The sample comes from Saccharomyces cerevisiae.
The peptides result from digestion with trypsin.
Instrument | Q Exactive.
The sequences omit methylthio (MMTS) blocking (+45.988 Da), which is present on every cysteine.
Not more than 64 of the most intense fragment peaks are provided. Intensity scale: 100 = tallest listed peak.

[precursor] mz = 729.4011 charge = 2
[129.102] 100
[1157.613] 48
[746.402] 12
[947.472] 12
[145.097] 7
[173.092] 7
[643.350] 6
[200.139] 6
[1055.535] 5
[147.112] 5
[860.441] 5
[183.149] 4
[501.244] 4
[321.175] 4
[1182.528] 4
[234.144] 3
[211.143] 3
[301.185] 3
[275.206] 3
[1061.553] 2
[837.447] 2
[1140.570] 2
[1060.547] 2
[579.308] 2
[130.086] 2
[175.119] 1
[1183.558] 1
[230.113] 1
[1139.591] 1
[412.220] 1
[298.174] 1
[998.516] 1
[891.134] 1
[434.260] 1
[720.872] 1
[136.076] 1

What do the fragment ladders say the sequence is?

Precursor neutral mass is 1456.788 Da (m/z 729.4011, charge state 2+).

y series, reading in from the C-terminus, initial value water plus a proton (19.018):
y1 147.112: +128.094 = K
y2 234.144: +87.032 = S
y3 321.175: +87.031 = S
y4 434.260: +113.085 = L/I
y(n) 746.402: +312.142 = residues not identified by this step
y(n) 860.441: +114.039 = N
y(n) 947.472: +87.031 = S
y(n) 1060.547: +113.075 = L/I
y(n) 1157.613: +97.066 = P
Last y -> MH+ (whole peptide): 300.18 = residues not identified by this step

b ions read from the N-terminal end; the starting point is a proton (1.007):
b2 173.092: +172.085 = a gap that could be A + T
b3 301.185: +128.093 = K

Sequence with mass gaps: {172.085}KPLSN{312.142}LSSK. Any L could be I.

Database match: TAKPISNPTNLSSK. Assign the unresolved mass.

172.085 = TA (calculated 172.085)
312.142 = PTN (calculated 312.143)
Calculated mass 1456.789 Da; observed 1456.788 Da.

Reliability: 0.99
Ions assigned:
129.10 y1-H2O+
130.09 y1-NH3+
145.10 a2+
147.11 y1+
173.09 b2+
183.15 int(PI-CO)
200.14 int(AK)
211.14 int(PI)
234.14 y2+
298.17 int(PIS)
301.19 b3+
321.18 y3+
412.22 int(PISN)
434.26 y4+
579.31 y11++
643.35 y12++
720.87 precursor-NH3++
746.40 y7+
860.44 y8+
947.47 y9+
1060.55 y10+
1061.55 y10+ iso1
1139.59 y11-H2O+
1140.57 y11-NH3+
1157.61 y11+